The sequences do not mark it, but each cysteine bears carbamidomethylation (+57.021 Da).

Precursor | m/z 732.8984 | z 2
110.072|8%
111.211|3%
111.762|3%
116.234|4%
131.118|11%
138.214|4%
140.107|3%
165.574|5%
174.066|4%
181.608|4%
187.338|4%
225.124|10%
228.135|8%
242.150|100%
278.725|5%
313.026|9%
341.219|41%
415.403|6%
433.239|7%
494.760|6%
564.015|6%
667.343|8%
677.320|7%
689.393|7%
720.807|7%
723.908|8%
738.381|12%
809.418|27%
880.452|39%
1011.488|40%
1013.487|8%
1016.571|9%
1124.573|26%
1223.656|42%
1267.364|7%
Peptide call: IQVLMAAASFGQTK
Estimated probability: 99%
Calculated mass: 1463.7806 Da | Backbone bonds with an ion: 8 of 13 | Protein: Platelet-activating factor acetylhydrolase (PLA2G7, Q13093) | Location: 42-55 | Observed mass: 1463.782 Da
Peak labels: 433.239 (y4) | 667.343 (y6) | 738.381 (y7) | 809.418 (y8) | 880.452 (y9) | 1011.488 (y10) | 1124.573 (y11) | 1223.656 (y12) | 242.150 (b2) | 341.219 (b3) | 225.124 (b2-NH3) | 228.135 (internal QV)

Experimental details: The sample was obtained from Homo sapiens. The peptides come from proteins digested with trypsin. These are HCD spectra.